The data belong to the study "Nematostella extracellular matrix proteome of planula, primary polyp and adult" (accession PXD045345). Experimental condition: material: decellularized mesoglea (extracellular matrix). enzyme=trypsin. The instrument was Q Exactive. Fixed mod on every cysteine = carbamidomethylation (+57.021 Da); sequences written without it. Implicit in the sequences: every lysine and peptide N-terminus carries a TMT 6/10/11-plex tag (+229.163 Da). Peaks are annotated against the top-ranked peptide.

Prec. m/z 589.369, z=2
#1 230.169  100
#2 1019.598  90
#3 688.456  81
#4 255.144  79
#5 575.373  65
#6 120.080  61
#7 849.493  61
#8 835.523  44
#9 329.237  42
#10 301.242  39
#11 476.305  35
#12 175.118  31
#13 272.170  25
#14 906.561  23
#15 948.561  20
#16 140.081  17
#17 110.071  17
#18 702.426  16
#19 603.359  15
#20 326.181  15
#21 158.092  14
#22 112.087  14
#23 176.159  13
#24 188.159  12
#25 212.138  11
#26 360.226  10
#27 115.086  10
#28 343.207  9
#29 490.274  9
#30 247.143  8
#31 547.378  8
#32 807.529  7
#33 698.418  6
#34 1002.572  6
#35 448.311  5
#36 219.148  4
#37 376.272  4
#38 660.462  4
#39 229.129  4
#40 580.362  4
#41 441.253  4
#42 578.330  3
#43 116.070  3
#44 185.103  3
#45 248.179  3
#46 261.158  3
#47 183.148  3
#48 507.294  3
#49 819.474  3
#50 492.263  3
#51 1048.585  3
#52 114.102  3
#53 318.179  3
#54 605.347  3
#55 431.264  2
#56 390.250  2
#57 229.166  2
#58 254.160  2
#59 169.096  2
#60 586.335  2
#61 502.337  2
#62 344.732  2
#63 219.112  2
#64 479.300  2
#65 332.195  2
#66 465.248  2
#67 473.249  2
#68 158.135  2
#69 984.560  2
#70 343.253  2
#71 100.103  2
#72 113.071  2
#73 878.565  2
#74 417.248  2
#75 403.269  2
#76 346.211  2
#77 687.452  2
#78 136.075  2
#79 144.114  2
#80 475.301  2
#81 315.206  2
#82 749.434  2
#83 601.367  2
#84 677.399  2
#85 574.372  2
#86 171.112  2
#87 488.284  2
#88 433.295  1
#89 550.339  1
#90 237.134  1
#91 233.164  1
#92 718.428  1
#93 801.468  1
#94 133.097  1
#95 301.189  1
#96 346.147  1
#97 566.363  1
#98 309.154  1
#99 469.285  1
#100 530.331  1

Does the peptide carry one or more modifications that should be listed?
None to report.

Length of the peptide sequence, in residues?
8 residues long.

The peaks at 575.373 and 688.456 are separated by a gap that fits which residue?
They sit 113.083 apart, and that matches leucine or isoleucine (L/I) (residue mass 113.084).

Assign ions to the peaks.
- y1, 175.118
- y2, 272.170
- y3, 343.207
- y4, 490.274
- y5, 603.359
- y6, 702.426
- y7, 849.493
- b1, 329.237
- b2, 476.305
- b3, 575.373
- b4, 688.456
- b5, 835.523
- b6, 906.561
- y1-NH3, 158.092
- y2-H2O, 254.160
- y2-NH3, 255.144
- y3-NH3, 326.181
- y4-NH3, 473.249
- y5-NH3, 586.335
- a1, 301.242
- a2, 448.311
- a3, 547.378
- a4, 660.462
- a5, 807.529
- a6, 878.565
- precursor-H2O(2+), 580.362
- int. AP, 169.096
- int. FA, 219.112
- int. FV-CO, 219.148
- int. LF-CO, 233.164
- int. FV, 247.143
- int. LF, 261.158
- int. LFA, 332.195
- int. FVL, 360.226
- int. VLFA, 431.264
- int. FVLF, 507.294
- immonium R-NH3, 112.087
- immonium F, 120.080
- intact tag, 230.169

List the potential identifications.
{"VFVLFAPR": "99%"}

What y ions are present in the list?
y1, y2, y3, y4, y5, y6 and y7.

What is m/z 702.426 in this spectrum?
At m/z 702.426: y6, corresponding to the last 6 residues (VLFAPR), charge 1+.

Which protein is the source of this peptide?
Uncharacterized protein (NEMVEDRAFT_v1g207295, A7S5X4), residues 381 to 388.

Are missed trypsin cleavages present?
No, none.